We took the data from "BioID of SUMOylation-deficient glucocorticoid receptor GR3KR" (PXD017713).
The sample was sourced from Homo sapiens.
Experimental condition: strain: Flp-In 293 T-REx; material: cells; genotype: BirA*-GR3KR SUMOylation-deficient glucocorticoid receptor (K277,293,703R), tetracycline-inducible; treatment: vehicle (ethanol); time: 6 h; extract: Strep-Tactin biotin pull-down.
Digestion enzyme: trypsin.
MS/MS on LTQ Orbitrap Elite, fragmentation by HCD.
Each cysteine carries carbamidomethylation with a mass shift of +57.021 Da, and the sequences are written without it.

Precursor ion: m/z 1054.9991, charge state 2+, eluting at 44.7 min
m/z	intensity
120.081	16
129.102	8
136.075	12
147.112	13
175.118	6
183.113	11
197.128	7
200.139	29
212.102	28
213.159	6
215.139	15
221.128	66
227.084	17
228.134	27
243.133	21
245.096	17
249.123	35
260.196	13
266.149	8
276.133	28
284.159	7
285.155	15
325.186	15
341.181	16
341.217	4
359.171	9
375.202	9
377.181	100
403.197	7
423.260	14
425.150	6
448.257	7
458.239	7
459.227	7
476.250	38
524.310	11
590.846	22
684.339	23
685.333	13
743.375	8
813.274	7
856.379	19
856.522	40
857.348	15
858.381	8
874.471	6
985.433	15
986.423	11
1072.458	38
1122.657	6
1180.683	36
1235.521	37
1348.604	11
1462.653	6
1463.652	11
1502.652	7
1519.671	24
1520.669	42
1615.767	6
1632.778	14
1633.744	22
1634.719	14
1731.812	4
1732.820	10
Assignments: b3+ 377.181; a2+ 221.128; y13+ 1520.669; b4+ 476.250; y9+ 1072.458; y10+ 1235.521; b2+ 249.123; int(QV-CO) 200.139; int(FQ) 276.133; int(QV) 228.134; y5+ 684.339; y14+ 1633.744; y7+ 856.379; immonium F 120.081; y8+ 985.433; y3+ 423.260; y2+ 260.196; y1+ 147.112; immonium Y 136.075; y4+ 524.310; y11+ 1348.604; y12+ 1463.652; y15+ 1732.820; b3-H2O+ 359.171; int(FQV) 375.202; y1-H2O+ 129.102; b7-H2O+ 743.375; y15-NH3++ 858.381; a4+ 448.257; y13-H2O+ 1502.652; b4-H2O+ 458.239; b4-NH3+ 459.227; int(CTY) 425.150; int(VL) 213.159; b8+ 874.471; int(QVL) 341.217
Sequences that fit: {"TFQVLGN[+0.9840]LYSEGDCTYLK": "strong, 90%"}
Formula: C94H141N21O32S | Monoisotopic mass: 2107.9772 Da | Intensity explained: 64% | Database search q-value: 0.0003 | Protein match: Methylcrotonoyl-CoA carboxylase subunit alpha, mitochondrial (MCCC1, Q96RQ3) | Taxon: Homo sapiens | Observed mass: 2107.984 Da | Order not shown by the fragments: T1-F2, G12-D13